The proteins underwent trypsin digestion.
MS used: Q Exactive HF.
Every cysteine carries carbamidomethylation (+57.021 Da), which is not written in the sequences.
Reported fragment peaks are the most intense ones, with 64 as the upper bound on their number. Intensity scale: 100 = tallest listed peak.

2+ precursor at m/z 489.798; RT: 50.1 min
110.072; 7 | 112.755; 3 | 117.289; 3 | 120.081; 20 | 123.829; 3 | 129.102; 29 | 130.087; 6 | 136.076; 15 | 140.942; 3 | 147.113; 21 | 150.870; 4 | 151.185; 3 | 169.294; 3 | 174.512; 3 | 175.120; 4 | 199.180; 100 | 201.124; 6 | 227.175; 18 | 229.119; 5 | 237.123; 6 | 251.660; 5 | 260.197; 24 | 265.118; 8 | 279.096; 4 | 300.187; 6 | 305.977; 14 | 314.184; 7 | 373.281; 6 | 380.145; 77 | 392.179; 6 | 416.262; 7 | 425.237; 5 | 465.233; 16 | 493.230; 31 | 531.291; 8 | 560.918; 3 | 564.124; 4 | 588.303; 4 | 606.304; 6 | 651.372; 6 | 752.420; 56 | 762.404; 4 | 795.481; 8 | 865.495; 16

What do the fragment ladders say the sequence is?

Precursor: m/z 489.798; charge: 2+; neutral mass: 977.581 Da.

Starting from water plus a proton (19.018), the y series reads from the C-terminus:
y1 147.113: +128.095 = K
y2 260.197: +113.084 = L/I
y3 373.281: +113.084 = L/I
y5 651.372: +278.091 = a gap that could be D + Y, or F + M, or M + M(+15.99)
y6 752.420: +101.048 = T
y7 865.495: +113.075 = L/I
Between the last y ion and the whole peptide (MH+): 113.09 = L/I

Reading, N- to C-terminus: LLT<278.091>LLK (unresolved stretches are given as masses). Any L could be I.

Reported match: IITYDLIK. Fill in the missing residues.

- YD: calculated 278.090, observed 278.091
Its calculated mass is 977.580 Da, and the precursor gives 977.581.

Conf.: high, 99%
Labelled peaks: y1-18 = 129.102 | y1-17 = 130.087 | immonium Y = 136.076 | y1 = 147.113 | a2 = 199.180 | internal DL-28 = 201.124 | b2 = 227.175 | internal DL = 229.119 | internal TY-28 = 237.123 | y2 = 260.197 | internal TY = 265.118 | internal YD = 279.096 | y3 = 373.281 | internal TYD = 380.145 | internal YDL = 392.179 | internal ITYD = 493.230 | b5-18 = 588.303 | y5 = 651.372 | y6 = 752.420 | y7 = 865.495